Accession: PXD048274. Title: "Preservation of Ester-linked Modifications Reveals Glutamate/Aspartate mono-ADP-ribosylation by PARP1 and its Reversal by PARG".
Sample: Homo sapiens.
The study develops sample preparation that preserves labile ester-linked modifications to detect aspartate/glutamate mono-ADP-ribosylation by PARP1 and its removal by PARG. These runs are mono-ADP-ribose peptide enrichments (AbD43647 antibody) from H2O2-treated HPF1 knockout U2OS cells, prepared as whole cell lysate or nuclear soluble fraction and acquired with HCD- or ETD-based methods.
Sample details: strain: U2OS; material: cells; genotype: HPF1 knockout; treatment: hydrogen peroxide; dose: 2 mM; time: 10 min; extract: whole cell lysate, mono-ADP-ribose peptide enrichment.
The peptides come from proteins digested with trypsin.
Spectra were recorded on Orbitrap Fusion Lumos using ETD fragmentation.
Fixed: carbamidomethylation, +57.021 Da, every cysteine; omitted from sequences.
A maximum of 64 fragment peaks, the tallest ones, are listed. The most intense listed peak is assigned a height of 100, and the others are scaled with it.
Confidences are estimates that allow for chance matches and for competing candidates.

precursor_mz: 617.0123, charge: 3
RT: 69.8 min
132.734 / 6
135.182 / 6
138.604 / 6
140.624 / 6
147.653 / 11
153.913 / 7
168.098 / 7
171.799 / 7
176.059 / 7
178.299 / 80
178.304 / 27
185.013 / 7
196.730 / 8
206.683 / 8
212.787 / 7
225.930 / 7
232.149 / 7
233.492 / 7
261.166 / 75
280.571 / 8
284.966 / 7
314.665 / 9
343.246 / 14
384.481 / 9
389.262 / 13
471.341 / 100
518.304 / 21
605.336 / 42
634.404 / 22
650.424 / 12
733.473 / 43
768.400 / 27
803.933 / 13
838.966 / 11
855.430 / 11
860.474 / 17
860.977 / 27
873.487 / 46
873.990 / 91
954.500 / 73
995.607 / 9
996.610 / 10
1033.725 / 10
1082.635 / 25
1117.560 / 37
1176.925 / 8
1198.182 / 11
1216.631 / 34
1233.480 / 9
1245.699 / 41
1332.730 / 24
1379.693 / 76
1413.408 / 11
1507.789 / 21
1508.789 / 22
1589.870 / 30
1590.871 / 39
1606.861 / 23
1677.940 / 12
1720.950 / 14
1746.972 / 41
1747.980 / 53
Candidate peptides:
  SRKESYSVYVYKVLK (confidence 99%)
Modifications: none; Formula: C86H137N21O24; Theoretical neutral mass: 1848.0145 Da; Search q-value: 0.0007; Neutral mass: 1848.015 Da
Peak identities: 261.166: c2, 343.246: z3, 389.262: c3, 471.341: z4, 518.304: c4, 605.336: c5, 634.404: z5, 650.424: y5, 733.473: z6, 768.400: c6, 803.933: c13++, 855.430: c7, 860.474: c14++, 860.977: c14++ isotope, 873.487: z14++, 873.990: z14++ isotope, 954.500: c8, 995.607: z8, 996.610: z8+H, 1082.635: z9, 1117.560: c9, 1216.631: c10, 1245.699: z10, 1332.730: z11, 1379.693: c11, 1507.789: c12, 1508.789: c12 isotope, 1589.870: z13, 1590.871: z13+H, 1606.861: c13, 1746.972: z14+H, 1747.980: z14+H isotope